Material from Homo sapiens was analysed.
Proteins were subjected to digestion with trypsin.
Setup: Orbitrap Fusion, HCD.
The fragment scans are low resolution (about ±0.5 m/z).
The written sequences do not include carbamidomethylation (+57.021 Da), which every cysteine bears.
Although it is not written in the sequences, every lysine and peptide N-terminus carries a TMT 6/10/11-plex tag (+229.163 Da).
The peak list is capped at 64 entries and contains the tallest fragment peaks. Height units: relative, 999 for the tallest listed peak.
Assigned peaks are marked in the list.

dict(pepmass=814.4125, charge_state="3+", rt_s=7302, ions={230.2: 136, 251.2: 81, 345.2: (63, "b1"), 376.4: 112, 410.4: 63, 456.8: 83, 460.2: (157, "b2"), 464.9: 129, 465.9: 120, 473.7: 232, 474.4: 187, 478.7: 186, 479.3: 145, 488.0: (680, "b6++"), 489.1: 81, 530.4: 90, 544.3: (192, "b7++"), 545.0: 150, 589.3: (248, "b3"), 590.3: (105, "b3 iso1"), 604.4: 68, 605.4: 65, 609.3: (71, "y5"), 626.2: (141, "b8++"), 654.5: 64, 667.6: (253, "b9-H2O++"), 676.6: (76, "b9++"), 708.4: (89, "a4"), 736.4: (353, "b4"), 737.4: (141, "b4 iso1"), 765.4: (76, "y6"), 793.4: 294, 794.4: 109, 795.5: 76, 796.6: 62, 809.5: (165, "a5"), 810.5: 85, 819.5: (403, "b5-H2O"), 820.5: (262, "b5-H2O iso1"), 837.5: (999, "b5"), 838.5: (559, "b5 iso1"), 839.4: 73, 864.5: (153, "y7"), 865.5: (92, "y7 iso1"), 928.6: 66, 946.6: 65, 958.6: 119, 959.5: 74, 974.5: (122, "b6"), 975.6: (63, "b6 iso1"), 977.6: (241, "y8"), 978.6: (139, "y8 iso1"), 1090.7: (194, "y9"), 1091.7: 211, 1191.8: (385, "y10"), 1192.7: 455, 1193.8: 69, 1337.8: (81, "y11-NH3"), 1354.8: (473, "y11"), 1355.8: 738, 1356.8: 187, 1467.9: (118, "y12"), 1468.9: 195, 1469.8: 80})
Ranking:
1. DDEFTHLYTLIVRPDNTY (99%)
PTMs: only the fixed ones
Share of listed intensity explained: 59%
Cleavages seen: 13 of 17
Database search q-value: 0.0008
Protein match: Calreticulin (CALR, P27797)
Organism: Homo sapiens
Termini: one end was not made by the enzyme
Order not shown by the fragments: P14-Y18